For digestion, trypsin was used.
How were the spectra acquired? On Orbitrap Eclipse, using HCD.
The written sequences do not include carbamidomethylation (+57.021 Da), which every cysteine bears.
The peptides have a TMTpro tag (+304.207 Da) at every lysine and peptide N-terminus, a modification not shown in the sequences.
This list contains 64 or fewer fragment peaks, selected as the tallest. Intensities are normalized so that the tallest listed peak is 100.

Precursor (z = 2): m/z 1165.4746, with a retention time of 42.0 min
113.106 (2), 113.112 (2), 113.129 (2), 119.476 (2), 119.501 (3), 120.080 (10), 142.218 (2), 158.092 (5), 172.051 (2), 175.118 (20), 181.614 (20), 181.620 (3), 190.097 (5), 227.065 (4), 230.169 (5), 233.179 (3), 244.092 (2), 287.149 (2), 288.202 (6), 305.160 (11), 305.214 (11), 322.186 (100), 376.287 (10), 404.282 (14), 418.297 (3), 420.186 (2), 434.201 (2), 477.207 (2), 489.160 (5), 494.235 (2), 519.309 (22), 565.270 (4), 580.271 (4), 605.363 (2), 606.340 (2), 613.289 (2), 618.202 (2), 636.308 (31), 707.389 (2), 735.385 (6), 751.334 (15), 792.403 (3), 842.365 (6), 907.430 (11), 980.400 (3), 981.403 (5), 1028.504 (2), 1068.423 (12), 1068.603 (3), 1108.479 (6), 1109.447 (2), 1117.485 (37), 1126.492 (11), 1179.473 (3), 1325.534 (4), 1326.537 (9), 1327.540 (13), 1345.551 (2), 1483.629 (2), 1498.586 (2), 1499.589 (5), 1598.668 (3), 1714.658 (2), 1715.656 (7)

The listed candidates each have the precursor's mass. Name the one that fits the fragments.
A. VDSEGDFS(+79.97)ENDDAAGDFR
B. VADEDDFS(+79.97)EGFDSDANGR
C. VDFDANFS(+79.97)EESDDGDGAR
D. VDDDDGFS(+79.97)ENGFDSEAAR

Choice A, VDSEGDFS(+79.97)ENDDAAGDFR. Match counts for b and y ions: 14 for A, 2 for B, 3 for C and 3 for D.

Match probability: 99%
Annotated peaks:
- 175.118: y1
- 322.186: y2
- 494.235: y4
- 565.270: y5
- 636.308: y6
- 751.334: y7
- 980.400: y9
- 1109.447: y10
- 404.282: b1
- 519.309: b2
- 606.340: b3
- 735.385: b4
- 792.403: b5
- 907.430: b6
- 158.092: y1-NH3
- 305.160: y2-NH3
- 420.186: y3-NH3
- 477.207: y4-NH3
- 1325.534: y12-H3PO4
- 376.287: a1
- 707.389: a4
- 244.092: internal EN
- 120.080: F immonium
- 305.214: tag ion